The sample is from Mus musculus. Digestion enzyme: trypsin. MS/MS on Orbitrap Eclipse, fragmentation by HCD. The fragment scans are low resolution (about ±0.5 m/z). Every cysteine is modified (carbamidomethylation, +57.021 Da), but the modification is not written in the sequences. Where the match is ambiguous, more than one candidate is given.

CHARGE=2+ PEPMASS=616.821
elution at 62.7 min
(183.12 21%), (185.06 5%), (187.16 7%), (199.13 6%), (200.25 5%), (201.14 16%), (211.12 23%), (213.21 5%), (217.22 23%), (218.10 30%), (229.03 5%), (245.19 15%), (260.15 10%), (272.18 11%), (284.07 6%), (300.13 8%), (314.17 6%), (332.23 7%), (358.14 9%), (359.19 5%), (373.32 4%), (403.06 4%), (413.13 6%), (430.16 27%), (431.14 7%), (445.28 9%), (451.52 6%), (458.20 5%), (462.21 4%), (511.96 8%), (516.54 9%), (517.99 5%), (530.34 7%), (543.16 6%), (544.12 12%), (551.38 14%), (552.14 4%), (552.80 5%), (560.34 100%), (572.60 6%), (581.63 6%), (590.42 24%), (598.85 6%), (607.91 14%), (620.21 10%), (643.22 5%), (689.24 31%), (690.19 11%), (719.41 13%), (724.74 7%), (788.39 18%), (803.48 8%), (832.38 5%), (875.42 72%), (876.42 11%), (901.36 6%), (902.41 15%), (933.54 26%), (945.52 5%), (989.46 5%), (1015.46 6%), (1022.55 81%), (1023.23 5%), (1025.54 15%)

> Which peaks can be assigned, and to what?
218.10 (y2); 430.16 (y4); 689.24 (y6); 788.39 (y7); 875.42 (y8); 1022.55 (y9); 511.96 (y9²⁺); 560.34 (y10²⁺); 211.12 (b2); 358.14 (b3); 445.28 (b4); 643.22 (b6); 803.48 (b7); 1015.46 (b9); 201.14 (y2-NH3); 413.13 (y4-NH3); 551.38 (y10-H2O²⁺); 183.12 (a2); 607.91 (prec-H2O²⁺); 431.14 (y4 13C); 690.19 (y6 13C); 876.42 (y8 13C)

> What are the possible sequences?
1. LPFSVVCPDAK (0.99)

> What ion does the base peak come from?
What appears at m/z 560.34 is y10²⁺, namely the last 10 residues (PFSVVCPDAK), charge 2+.

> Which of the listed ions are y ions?
y2, y4, y6, y7, y8, y9 and y10.